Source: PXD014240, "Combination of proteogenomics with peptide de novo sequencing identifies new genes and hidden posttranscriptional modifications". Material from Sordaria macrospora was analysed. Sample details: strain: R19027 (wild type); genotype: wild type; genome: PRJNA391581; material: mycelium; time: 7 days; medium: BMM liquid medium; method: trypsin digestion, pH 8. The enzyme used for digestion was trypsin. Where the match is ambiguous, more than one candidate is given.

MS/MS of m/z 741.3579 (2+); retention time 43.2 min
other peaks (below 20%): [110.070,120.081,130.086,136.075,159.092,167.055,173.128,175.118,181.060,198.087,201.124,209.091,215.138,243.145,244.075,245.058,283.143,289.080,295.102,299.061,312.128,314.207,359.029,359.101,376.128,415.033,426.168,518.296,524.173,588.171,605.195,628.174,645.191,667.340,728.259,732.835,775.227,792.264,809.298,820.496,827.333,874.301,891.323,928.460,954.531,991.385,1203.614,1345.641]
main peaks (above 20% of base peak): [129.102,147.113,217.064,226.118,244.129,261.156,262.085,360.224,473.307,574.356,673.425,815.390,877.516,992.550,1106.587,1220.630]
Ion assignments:
ion	m/z
imm F	120.081
y1-H2O	129.102
y1-NH3	130.086
y1	147.113
int. VT-CO	173.128
b2-CH4SO	198.087
int. VT	201.124
int. TL	215.138
y2-H2O	243.145
b2-H2O	244.075
y2-NH3	244.129
b2-NH3	245.058
y2	261.156
b2	262.085
b3-CH4SO	312.128
int. VTL	314.207
b3-NH3	359.101
y3	360.224
b3	376.128
y4	473.307
y5	574.356
b5-NH3	588.171
b5	605.195
b6-NH3	645.191
y6	673.425
precursor-NH3++	732.835
b7-NH3	792.264
b7	809.298
y7	820.496
y8	877.516
b8-NH3	891.323
b9-H2O	991.385
y9	992.550
y10	1106.587
y11-NH3	1203.614
y11	1220.630
Putative peptide: M[Oxidation]NNNDGFVTLVNK (prob. 0.99)
Mods: oxidation on M1
Error: +2.2 ppm
Backbone bonds with an ion: 11 of 12
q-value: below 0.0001
Organism: Sordaria macrospora
Precursor neutral mass: 1480.701 Da